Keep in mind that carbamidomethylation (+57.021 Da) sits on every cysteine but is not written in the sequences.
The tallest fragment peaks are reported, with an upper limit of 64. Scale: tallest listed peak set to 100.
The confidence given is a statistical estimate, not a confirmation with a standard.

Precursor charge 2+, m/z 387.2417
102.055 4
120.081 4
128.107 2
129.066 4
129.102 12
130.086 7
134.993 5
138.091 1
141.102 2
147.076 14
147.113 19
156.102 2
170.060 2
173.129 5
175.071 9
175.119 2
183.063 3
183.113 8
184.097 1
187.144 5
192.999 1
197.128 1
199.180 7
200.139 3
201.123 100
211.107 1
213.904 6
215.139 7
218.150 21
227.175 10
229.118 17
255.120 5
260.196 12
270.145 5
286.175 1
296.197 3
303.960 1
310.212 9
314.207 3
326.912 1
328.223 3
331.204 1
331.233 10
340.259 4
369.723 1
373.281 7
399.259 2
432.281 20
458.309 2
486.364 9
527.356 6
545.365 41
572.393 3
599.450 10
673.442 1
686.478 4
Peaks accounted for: 147.113 y1, 218.150 y2, 331.233 y3, 432.281 y4, 545.365 y5, 229.118 b2, 129.102 y1-H2O, 130.086 y1-NH3, 200.139 y2-H2O, 527.356 y5-H2O, 211.107 b2-H2O, 201.123 a2, 314.207 a3, 187.144 int LT-CO, 197.128 int LT-H2O, 199.180 int LL-CO, 215.139 int LT, 227.175 int LL, 286.175 int TLA, 310.212 int LLT-H2O, 328.223 int LLT, 399.259 int LTLA
Best candidate: DLLTLAK - 0.99
Modifications: none
Formula: C35H64N8O11
Monoisotopic mass: 772.4695 Da
Error: -0.8 ppm
Explained intensity: 68%
Bonds covered: 5 of 6
Organism: Mus musculus
Measured neutral mass: 772.469 Da
Stretches of unproven order: D1-L2

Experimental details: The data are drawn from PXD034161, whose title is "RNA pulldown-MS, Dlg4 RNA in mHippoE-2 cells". Species of origin: Mus musculus. The peptides come from proteins digested with trypsin. The mass spectrometer used for acquisition was Q Exactive HF.